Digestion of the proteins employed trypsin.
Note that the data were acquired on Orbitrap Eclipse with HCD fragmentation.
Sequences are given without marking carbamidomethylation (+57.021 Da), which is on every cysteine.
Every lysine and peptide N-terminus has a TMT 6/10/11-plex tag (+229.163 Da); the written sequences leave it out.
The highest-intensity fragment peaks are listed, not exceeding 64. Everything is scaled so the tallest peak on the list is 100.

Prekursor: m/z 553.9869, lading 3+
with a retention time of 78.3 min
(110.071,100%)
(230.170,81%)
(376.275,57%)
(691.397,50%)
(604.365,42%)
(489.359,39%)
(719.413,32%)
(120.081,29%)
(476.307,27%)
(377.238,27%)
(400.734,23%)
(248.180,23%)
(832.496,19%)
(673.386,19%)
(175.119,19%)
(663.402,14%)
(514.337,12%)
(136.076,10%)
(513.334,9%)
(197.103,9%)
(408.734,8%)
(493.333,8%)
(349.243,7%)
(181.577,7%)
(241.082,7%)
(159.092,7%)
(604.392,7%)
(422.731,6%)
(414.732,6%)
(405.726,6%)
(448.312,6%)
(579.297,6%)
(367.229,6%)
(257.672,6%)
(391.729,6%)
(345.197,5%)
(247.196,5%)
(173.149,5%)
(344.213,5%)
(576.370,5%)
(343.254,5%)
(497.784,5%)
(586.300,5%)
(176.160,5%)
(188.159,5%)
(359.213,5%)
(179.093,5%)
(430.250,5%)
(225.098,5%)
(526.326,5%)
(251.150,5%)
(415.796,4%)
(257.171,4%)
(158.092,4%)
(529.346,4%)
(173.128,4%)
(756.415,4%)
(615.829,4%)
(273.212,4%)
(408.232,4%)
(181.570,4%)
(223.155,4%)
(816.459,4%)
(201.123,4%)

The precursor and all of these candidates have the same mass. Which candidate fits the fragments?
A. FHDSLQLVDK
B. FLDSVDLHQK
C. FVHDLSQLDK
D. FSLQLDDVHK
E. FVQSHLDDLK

E

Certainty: 99%
Matched peaks: 110.07 immonium H, 230.17 whole tag, 376.28 y(1), 691.40 b(4), 604.37 b(3), 489.36 y(2), 719.41 y(4), 120.08 immonium F, 476.31 b(2), 377.24 b(1), 832.50 y(5), 673.39 b(4)-H2O, 663.40 a(4), 197.10 internal SH-CO, 349.24 a(1), 604.39 y(3), 414.73 b(5) 2+, 405.73 b(5)-H2O 2+, 448.31 a(2), 576.37 a(3), 586.30 b(8) 2+, 225.10 internal SH, 251.15 internal HL, 223.16 internal HL-CO